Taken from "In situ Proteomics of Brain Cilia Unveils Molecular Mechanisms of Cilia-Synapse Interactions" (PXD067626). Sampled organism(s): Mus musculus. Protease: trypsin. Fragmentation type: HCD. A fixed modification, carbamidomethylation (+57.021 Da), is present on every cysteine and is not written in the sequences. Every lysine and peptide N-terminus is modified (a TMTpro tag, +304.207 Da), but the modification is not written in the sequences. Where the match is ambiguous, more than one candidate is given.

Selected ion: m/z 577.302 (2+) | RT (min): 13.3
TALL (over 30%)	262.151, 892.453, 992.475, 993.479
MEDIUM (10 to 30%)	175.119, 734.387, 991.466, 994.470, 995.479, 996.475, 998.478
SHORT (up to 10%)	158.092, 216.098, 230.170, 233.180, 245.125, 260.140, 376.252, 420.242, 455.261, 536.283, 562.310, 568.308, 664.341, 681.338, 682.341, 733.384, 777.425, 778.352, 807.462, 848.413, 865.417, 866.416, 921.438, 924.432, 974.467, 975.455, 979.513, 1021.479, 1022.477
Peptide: ACQLDSR
Match confidence: very high
Competing matches: none in contention
Calculated mass: 1152.5882 Da
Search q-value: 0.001
Protein match: F-box only protein 3 (Fbxo3, Q9DC63)
Location: 323-329
Assignments:
y1 175.119
y2 262.151
y6 778.352
b1 376.252
b2 536.283
b3 664.341
b4 777.425
b5 892.453
y1-17 158.092
y2-17 245.125